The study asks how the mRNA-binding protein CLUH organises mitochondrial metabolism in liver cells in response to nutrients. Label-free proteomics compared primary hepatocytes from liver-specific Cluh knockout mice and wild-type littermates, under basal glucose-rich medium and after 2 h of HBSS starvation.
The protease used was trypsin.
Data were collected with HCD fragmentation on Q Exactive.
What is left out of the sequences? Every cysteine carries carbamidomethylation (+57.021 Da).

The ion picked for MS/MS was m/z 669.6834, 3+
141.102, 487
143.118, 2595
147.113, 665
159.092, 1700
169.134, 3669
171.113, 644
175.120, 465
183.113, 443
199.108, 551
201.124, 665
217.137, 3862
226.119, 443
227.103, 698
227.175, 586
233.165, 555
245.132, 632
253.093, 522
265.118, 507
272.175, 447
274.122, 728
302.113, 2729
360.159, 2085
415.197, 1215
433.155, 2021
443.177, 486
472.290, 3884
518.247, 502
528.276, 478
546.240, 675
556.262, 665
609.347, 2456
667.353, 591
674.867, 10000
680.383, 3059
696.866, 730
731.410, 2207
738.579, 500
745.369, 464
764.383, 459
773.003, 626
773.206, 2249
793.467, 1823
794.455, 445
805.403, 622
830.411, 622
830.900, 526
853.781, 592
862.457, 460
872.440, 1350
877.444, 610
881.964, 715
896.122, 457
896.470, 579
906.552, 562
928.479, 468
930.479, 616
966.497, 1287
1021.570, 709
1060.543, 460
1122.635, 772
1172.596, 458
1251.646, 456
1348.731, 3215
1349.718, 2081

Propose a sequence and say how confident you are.
1. IMDWLPQ[+0.9840]TDLLAHPSIR (95%)

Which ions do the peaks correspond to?
175.120 is y1, 472.290 is y4, 609.347 is y5, 680.383 is y6, 793.467 is y7, 906.552 is y8, 1021.570 is y9, 1122.635 is y10, 1348.731 is y12, 674.867 is y12 2+, 731.410 is y13 2+, 881.964 is y15 2+, 245.132 is b2, 360.159 is b3, 546.240 is b4, 217.137 is a2, 518.247 is a4, 183.113 is int SI-H2O, 199.108 is int PQ[+0.9840]-CO, 201.124 is int SI, 227.103 is int PQ[+0.9840], 227.175 is int LL, 274.122 is int DW-CO, 302.113 is int DW, 415.197 is int DWL, 433.155 is int MDW, 443.177 is int PQ[+0.9840]TD, 556.262 is int PQ[+0.9840]TDL, 159.092 is imm W

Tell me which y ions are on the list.
y1, y4, y5, y6, y7, y8, y9, y10, y12, y13 and y15.

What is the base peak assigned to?
At m/z 674.867 the ion is y12 2+, which denotes the last 12 residues (PQTDLLAHPSIR), charge 2+.

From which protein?
UDP-glucuronosyltransferase 3A2 (Ugt3a2, Q8JZZ0), residues 348 to 364.